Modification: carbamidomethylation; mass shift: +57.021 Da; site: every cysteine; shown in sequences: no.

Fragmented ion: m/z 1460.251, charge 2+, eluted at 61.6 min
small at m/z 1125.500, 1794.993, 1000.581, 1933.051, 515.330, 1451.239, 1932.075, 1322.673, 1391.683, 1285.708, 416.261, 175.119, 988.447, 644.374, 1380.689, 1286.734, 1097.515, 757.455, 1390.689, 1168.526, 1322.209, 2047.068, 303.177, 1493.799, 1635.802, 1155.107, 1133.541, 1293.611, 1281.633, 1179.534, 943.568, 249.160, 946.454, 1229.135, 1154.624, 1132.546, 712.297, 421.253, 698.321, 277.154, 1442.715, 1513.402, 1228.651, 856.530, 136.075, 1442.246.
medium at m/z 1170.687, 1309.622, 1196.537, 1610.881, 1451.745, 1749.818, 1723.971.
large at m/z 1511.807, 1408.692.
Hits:
1. YISTFNFDHALVPEDGIGSVIEVLQR | 99%
Modifications: none; Monoisotopic mass: 2918.4814 Da; Share of listed intensity explained: 89%; Source protein: Cytosolic arginine sensor for mTORC1 subunit 1 (CASTOR1, Q8WTX7); Position in protein: 297-322; Protein's organism: Homo sapiens; Measured neutral mass: 2918.487 Da
Matched peaks: 136.075: imm. Y, 175.119: y1+, 249.160: a2+, 277.154: b2+, 303.177: y2+, 416.261: y3+, 421.253: internal-HALV, 515.330: y4+, 644.374: y5+, 757.455: y6+, 856.530: y7+, 943.568: y8+, 988.447: b8+, 1000.581: y9+, 1125.500: b9+, 1170.687: y11+, 1196.537: b10+, 1281.633: a11+, 1285.708: y12+, 1309.622: b11+, 1380.689: a12+, 1390.689: b12-H2O+, 1391.683: b12-NH3+, 1408.692: b12+, 1451.239: precursor-H2O++, 1451.745: precursor-NH3++, 1493.799: y14-H2O+, 1511.807: y14+, 1610.881: y15+, 1723.971: y16+, 1749.818: b15+, 1794.993: y17+, 1932.075: y18+, 2047.068: y19+

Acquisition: The sample was obtained from Homo sapiens. The experiment used HCD for fragmentation.